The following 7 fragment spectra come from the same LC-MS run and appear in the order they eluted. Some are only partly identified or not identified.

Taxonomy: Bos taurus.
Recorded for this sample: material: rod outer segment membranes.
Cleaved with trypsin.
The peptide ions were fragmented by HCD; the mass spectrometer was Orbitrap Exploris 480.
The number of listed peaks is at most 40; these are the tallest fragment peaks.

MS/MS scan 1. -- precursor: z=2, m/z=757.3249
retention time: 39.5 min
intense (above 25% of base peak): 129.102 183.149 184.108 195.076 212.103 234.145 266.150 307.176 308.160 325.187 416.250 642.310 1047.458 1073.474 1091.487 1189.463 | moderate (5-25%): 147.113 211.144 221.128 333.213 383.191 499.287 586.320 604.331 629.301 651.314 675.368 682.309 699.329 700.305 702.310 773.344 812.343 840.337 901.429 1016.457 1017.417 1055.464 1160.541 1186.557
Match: NPLGDDEASTT(ph)VSK
Probability: 70%
Close rivals: NPLGDDEAS(ph)TTVSK - 20%; NPLGDDEAST(ph)TVSK - 5%
Localization is not certain.
Assignments, assuming the first:
147.113,y(1)
234.145,y(2)
333.213,y(3)
702.310,y(6)
773.344,y(7)
1017.417,y(9)
1189.463,y(11)
700.305,y(13)²⁺
212.103,b(2)
325.187,b(3)
812.343,b(8)
129.102,y(1)-H2O
416.250,y(4)-H3PO4
604.331,y(6)-H3PO4
675.368,y(7)-H3PO4
1091.487,y(11)-H3PO4
651.314,y(13)-H3PO4²⁺
195.076,b(2)-NH3
307.176,b(3)-H2O
308.160,b(3)-NH3
184.108,a(2)
183.149,int(PL-CO)
211.144,int(PL)
383.191,int(PLGD)

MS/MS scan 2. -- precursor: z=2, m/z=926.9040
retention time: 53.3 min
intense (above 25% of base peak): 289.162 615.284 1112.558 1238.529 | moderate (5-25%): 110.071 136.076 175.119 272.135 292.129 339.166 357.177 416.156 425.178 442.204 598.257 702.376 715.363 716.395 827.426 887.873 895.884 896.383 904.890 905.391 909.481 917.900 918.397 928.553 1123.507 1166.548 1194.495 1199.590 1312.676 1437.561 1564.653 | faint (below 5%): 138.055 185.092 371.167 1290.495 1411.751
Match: YQLSIHETEDPNDNR with a sodium ion in place of a proton (+21.982 Da) (unlocalised)
Probability: 40%
Close rivals: anything else - 60%
Assignments:
175.119,y(1)
289.162,y(2)
615.284,y(5)
292.129,b(2)
1123.507,b(9)
1238.529,b(10)
1564.653,b(13)
272.135,y(2)-NH3
598.257,y(5)-NH3
917.900,precursor-H2O²⁺
918.397,precursor-NH3²⁺
110.071,imm(H)
136.076,imm(Y)

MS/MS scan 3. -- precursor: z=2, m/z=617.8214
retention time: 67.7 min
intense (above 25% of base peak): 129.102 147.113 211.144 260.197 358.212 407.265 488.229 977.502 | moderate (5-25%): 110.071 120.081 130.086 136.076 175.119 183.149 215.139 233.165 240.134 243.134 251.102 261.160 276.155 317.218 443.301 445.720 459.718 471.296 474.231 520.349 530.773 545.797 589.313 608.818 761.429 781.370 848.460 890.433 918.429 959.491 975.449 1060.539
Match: none found

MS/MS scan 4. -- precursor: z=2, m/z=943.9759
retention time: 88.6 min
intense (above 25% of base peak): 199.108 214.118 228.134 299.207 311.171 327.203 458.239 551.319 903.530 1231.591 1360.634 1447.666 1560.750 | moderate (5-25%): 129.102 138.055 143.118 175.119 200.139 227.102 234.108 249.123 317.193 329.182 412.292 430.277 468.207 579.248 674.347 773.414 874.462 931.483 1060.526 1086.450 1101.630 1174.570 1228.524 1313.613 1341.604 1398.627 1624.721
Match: GVGIISEGNE(cam)TVEDIAAR
Probability: 75%
Close rivals: anything else - 25%
Assignments:
175.119,y(1)
317.193,y(3)
430.277,y(4)
674.347,y(6)
773.414,y(7)
874.462,y(8)
1060.526,y(9)
1174.570,y(10)
1231.591,y(11)
1360.634,y(12)
1447.666,y(13)
1560.750,y(14)
214.118,b(3)
327.203,b(4)
129.102,a(2)
299.207,a(4)

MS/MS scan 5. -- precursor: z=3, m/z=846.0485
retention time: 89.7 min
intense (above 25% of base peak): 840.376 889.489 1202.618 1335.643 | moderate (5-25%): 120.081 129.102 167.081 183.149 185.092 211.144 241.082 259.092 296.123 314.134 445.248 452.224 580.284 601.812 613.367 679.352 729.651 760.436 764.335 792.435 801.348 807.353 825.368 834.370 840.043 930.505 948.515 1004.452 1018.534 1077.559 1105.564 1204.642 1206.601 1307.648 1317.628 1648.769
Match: QGGASQSDKTPEELFHPLGADSQV plus a calcium ion in place of two protons (+37.947 Da), site not determined
Probability: 40%
Close rivals: C(cam)SYTEDAQC(cam)IDGTIEIPKC(cam)FK isolated at M+1 - 10%; anything else - 50%
The fragments do not clearly separate these candidates.
Assignments, assuming the first:
1004.452,y(18)²⁺
807.353,b(15)²⁺
840.043,precursor-H2O³⁺
840.376,precursor-NH3³⁺
120.081,imm(F)

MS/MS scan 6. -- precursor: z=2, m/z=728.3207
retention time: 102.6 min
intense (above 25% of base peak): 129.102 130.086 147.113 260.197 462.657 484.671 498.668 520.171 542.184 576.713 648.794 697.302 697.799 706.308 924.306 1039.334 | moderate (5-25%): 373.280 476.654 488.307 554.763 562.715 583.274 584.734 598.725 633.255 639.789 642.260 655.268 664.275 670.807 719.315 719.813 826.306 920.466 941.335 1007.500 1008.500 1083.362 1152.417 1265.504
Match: DMTPEQLDDILK with a calcium ion in place of two protons (+37.947 Da) (unlocalised)
Probability: 90%
Close rivals: -
Assignments:
147.113,y(1)
260.197,y(2)
373.280,y(3)
488.307,y(4)
554.763,y(9)²⁺
670.807,y(11)²⁺
1083.362,b(9)
129.102,y(1)-H2O
130.086,y(1)-NH3
719.315,precursor-H2O²⁺
719.813,precursor-NH3²⁺

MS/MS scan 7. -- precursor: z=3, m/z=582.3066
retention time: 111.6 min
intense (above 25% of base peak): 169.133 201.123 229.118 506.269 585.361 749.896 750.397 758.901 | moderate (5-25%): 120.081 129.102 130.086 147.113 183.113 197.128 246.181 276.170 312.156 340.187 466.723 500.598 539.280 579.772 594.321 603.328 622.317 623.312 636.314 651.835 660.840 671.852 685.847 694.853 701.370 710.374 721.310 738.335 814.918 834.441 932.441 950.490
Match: VEPVDGVVLVDPELVK with a calcium ion in place of two protons (+37.947 Da) (unlocalised)
Probability: 90%
Close rivals: -
Assignments:
147.113,y(1)
246.181,y(2)
623.312,y(5)
312.156,y(5)²⁺
738.335,y(6)
950.490,y(8)
603.328,y(11)²⁺
660.840,y(12)²⁺
710.374,y(13)²⁺
758.901,y(14)²⁺
506.269,y(14)³⁺
229.118,b(2)
129.102,y(1)-H2O
130.086,y(1)-NH3
721.310,y(6)-NH3
594.321,y(11)-H2O²⁺
651.835,y(12)-H2O²⁺
701.370,y(13)-H2O²⁺
749.896,y(14)-H2O²⁺
201.123,a(2)
169.133,int(PV-CO)
197.128,int(PV)
750.397,y(14)-H2O²⁺ 13C